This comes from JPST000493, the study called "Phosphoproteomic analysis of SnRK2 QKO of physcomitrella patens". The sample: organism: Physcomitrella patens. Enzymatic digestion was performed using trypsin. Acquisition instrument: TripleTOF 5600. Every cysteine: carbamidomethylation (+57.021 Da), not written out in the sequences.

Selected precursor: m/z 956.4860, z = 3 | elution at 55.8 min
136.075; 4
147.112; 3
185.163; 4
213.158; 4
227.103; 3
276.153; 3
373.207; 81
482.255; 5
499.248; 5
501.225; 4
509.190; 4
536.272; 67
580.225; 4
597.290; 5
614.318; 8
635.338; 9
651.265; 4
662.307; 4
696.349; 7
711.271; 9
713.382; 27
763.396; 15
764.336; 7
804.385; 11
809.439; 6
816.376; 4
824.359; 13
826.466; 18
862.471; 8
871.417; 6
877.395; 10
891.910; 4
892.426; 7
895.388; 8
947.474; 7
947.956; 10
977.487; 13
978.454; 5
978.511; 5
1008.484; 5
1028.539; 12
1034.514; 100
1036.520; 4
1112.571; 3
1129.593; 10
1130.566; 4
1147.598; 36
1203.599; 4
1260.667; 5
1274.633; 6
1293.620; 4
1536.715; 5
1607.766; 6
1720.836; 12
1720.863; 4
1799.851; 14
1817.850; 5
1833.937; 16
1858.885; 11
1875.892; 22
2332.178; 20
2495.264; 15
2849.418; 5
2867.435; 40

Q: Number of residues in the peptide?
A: The peptide is 26 residues long.

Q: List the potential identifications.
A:
- VIESANVIMATYEDALLGDVQVYPEK [almost certain, 99%]

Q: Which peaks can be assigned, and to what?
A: 136.075 [immonium Y]; 147.112 [y1]; 185.163 [a2]; 213.158 [b2]; 227.103 [PE internal]; 276.153 [y2]; 373.207 [y3]; 482.255 [b5-H2O]; 509.190 [TYED internal]; 536.272 [y4]; 597.290 [b6-NH3]; 614.318 [b6]; 635.338 [y5]; 696.349 [b7-NH3]; 713.382 [b7]; 763.396 [y6]; 809.439 [b8-NH3]; 826.466 [b8]; 862.471 [y7]; 947.474 [y17-NH3(2+)]; 977.487 [y8]; 1028.539 [b10]; 1034.514 [y9]; 1112.571 [b11-NH3]; 1129.593 [b11]; 1130.566 [y10-NH3]; 1147.598 [y10]; 1260.667 [y11]; 1274.633 [b12-H2O]; 1536.715 [b14]; 1607.766 [b15]; 1720.836 [b16]; 1833.937 [b17]; 2332.178 [b22]; 2495.264 [b23]; 2867.435 [precursor]

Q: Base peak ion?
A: The ion y9 accounts for m/z 1034.514: the last 9 residues (GDVQVYPEK), charge 1+.